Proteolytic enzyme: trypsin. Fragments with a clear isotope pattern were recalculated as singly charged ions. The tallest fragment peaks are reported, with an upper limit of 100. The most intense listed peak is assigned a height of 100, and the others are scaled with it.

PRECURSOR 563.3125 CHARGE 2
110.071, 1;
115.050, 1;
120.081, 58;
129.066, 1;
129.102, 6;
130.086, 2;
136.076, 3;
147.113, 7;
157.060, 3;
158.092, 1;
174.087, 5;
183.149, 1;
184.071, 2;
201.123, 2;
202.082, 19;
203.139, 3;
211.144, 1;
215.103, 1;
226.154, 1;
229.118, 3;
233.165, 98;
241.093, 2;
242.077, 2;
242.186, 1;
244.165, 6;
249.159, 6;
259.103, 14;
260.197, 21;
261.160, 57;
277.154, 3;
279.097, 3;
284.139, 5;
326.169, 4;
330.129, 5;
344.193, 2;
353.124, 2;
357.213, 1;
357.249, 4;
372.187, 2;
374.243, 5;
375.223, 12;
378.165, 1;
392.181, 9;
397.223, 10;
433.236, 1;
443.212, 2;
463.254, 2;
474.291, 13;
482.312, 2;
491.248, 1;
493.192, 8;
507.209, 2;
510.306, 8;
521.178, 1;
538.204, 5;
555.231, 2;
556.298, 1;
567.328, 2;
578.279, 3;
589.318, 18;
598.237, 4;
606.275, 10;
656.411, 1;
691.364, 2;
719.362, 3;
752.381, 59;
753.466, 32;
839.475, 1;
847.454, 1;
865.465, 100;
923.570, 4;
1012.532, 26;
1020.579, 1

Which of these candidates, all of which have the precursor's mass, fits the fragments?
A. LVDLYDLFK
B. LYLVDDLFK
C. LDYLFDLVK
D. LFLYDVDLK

Which one? D, LFLYDVDLK.

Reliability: 0.99
Fragment matches:
* 865.465 = y7+
* 233.165 = a2+
* 752.381 = y6+
* 120.081 = immonium F
* 261.160 = b2+
* 1012.532 = y8+
* 260.197 = y2+
* 589.318 = y5+
* 474.291 = y4+
* 375.223 = y3+
* 392.181 = LYD internal
* 493.192 = YDVD internal
* 147.113 = y1+
* 249.159 = LY-CO internal
* 129.102 = y1-H2O+
* 374.243 = b3+
* 330.129 = DVD internal
* 136.076 = immonium Y
* 277.154 = LY internal
* 279.097 = YD internal
* 229.118 = DL internal
* 443.212 = DVDL internal
* 201.123 = DL-CO internal
* 130.086 = y1-NH3+
* 491.248 = LYDV internal
* 357.213 = y3-H2O+
* 847.454 = y7-H2O+
* 378.165 = YDV internal
* 433.236 = y7++
* 215.103 = DV internal
* 242.186 = y2-H2O+